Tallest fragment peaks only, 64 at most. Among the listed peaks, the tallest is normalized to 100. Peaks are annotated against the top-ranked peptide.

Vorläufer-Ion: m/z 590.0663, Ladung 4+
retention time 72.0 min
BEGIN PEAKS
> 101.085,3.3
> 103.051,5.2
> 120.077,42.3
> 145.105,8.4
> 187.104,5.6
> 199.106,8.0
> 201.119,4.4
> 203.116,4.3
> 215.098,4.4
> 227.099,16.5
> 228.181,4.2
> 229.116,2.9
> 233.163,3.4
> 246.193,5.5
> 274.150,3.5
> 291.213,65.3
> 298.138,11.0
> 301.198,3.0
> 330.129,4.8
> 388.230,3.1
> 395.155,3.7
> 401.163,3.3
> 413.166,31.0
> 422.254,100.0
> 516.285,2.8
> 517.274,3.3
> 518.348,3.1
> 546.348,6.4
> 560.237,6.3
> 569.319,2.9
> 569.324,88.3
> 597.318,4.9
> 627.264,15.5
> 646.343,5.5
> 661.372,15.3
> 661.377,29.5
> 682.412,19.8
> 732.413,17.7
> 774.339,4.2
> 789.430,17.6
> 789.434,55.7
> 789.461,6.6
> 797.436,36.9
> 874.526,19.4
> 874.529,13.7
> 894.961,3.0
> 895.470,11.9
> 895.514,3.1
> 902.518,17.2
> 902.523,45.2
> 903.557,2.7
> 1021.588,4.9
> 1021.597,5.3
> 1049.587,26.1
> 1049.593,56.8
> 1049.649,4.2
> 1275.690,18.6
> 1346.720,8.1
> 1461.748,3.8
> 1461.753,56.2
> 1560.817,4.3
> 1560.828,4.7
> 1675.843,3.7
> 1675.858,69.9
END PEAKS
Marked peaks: y1 291.21, y2 422.25, y3 569.32, y4 682.41, y5 797.44, b1 274.15, b2 546.35, b3 661.38, b4 732.41, b5 789.43, b6 902.52, b7 1049.59, b9 1275.69, b10 1346.72, b11 1461.75, b12 1560.82, b13 1675.84, b14++ 894.96, y2-NH3++ 203.12, a6 874.53, a7 1021.59, int DL 229.12, int PEA 298.14, int DVD 330.13, int K(+144.10)D 388.23, int PEAD 413.17, int PEADVD 627.26
Possible peptides:
#1 (+144.10)-EK(+144.10)DAGIFPEADVDLFMK(+144.10) [confident, 99%]
Modifications: an iTRAQ 4-plex tag on the N-terminus, an iTRAQ 4-plex tag on K2 and an iTRAQ 4-plex tag on K17 | Calculated mass: 2356.2350 Da | Backbone bonds with an ion: 15 of 16 | Order not shown by the fragments: P8-E9

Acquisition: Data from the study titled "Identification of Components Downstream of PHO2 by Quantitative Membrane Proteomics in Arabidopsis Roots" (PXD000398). This sample is of Arabidopsis thaliana origin. Sample conditions: material: root; fraction: SCX fraction 48. Proteolytic enzyme: trypsin. Source instrument: TripleTOF 5600.